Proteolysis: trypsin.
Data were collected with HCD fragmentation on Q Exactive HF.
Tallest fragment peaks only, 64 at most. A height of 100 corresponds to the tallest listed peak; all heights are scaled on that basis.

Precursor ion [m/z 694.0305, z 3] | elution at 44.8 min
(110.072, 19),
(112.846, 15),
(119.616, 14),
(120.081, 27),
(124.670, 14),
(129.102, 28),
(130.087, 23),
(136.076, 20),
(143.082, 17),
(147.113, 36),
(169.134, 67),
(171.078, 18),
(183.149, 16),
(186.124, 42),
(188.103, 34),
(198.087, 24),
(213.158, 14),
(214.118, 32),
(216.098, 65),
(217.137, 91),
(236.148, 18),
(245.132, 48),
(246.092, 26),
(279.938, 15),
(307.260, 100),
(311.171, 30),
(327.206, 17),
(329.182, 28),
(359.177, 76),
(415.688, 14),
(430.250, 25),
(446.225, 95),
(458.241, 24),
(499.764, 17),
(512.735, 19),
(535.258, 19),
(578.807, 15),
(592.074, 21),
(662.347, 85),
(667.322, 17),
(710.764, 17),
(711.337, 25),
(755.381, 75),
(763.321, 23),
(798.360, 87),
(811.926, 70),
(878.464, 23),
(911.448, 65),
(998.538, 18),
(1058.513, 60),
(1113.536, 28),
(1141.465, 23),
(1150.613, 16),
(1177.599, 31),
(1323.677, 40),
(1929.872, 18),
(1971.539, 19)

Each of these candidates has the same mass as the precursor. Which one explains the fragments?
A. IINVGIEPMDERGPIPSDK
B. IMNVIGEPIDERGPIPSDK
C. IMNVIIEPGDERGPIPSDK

The answer is B.

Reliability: 99%
Fragment ions: 129.10 = y1-H2O, 130.09 = y1-NH3, 147.11 = y1, 217.14 = a2, 245.13 = b2, 327.21 = int NVI, 359.18 = b3, 430.25 = a4, 446.23 = y4, 458.24 = b4, 499.76 = y9^2+, 662.35 = y12^2+, 755.38 = y14^2+, 811.93 = y15^2+, 998.54 = y9, 1113.54 = y10, 1323.68 = y12